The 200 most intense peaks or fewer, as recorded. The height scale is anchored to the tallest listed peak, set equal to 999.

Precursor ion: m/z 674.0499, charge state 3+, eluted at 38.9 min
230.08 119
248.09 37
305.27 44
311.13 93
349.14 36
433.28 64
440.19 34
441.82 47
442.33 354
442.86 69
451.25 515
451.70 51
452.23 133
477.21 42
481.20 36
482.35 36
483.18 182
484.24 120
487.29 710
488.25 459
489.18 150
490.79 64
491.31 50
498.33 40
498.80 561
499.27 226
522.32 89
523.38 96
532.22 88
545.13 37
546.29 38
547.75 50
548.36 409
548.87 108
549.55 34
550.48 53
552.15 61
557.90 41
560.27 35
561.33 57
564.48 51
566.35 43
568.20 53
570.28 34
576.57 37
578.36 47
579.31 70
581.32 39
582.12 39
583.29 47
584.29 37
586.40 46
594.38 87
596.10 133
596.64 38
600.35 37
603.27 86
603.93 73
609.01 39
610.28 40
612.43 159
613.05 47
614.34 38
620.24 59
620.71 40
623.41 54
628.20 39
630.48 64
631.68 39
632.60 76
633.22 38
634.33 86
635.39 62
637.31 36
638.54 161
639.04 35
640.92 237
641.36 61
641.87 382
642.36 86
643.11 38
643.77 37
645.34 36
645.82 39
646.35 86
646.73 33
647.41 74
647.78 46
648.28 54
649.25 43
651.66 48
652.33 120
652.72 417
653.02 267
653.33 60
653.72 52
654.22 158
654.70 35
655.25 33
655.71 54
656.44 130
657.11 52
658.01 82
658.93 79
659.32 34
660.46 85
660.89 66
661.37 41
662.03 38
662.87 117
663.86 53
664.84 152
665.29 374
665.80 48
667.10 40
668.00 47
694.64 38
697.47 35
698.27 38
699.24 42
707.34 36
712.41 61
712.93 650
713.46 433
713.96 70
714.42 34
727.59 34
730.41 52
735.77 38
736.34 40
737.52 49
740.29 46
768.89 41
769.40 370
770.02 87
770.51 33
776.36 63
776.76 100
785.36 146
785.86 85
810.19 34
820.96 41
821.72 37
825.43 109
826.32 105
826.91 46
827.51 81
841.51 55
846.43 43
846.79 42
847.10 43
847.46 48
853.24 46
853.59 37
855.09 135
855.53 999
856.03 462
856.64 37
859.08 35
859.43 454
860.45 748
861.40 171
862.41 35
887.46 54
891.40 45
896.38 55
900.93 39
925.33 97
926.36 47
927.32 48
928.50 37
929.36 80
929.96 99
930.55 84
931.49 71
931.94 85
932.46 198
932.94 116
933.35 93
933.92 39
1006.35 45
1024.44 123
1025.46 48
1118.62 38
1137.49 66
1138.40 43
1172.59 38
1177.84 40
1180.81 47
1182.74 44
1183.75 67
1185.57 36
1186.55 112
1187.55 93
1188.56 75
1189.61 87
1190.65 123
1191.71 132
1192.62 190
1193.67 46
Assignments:
451.25 → y1
442.33 → y2++
498.80 → y3++
548.36 → y4++
612.43 → y5++
640.92 → y6++
712.93 → y8++
769.40 → y9++
855.53 → y11++
929.36 → y12++
311.13 → b2
483.18 → b4
596.10 → b5
740.29 → b7
925.33 → b9
1024.44 → b10
1137.49 → b11
785.36 → b12++
926.36 → b9 iso1
1025.46 → b10 iso1
1138.40 → b11 iso1
Proposed sequence: YM[Oxidation]GDLSGGQVLK[TMTpro]K[TMTpro]
Match confidence: 0.99
Modified residues: oxidation on M2, a TMTpro tag on K12 and a TMTpro tag on K13
Formula: C77[13C]14H152N18[15N]4O26S
Error: -2.0 ppm
Intensity explained: 26%
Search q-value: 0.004
Taxon: Homo sapiens
Measured neutral mass: 2019.128 Da

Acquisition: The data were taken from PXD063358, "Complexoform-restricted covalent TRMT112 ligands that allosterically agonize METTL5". The sample under study is from Homo sapiens. Experimental condition: strain: Ramos; material: cells; extract: streptavidin enrichment of probe-labelled proteins (protein-directed ABPP); method: TMT multiplex, MS3, Orbitrap; multiplexed conditions: DMSO or competitors FWG-1A, FWG-1B, FWG-2A, FWG-2B (50 µM, 3 h) followed by alkyne probes FWG-3A, FWG-3B, FWG-4A, FWG-4B (10 µM, 1 h); fraction: 07. Digested with trypsin. The fragments were produced by CID. Low-resolution MS/MS; allow 0.5 m/z on fragment masses.